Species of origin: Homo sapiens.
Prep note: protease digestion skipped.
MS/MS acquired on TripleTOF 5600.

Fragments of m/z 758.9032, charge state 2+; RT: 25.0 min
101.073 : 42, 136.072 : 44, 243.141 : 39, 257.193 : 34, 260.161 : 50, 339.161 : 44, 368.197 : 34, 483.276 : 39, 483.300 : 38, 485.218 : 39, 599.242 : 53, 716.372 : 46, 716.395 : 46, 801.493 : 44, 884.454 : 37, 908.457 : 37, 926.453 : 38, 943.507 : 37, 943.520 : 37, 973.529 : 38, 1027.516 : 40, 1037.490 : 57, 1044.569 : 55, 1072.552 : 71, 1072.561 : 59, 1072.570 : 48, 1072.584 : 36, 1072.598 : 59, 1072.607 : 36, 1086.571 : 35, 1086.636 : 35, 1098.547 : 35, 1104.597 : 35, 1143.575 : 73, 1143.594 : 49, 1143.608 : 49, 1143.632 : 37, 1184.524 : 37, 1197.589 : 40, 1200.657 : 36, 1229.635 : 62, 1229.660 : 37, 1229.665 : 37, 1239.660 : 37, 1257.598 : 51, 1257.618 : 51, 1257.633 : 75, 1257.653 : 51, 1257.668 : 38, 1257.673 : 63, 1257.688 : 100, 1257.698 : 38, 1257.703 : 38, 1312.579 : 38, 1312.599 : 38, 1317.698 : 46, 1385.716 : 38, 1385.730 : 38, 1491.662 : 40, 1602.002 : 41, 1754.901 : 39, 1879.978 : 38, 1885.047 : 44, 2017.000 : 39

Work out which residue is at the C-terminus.
It is leucine or isoleucine (L/I).

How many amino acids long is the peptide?
13 residues in total.

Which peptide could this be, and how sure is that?
1. GNQLFRINEANQL: 0.99

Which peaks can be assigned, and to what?
101.073 immonium Q; 243.141 y2-17; 260.161 y2; 716.395 b6; 943.507 b8; 1044.569 a9; 1072.552 b9; 1086.571 y9-18; 1104.597 y9; 1143.594 b10; 1200.657 y10-17; 1229.635 a11; 1239.660 b11-18; 1257.633 b11; 1385.716 b12

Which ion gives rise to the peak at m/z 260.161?
Ion: y2. m/z: 260.161. Corresponds to the last 2 residues (QL), charge 1+.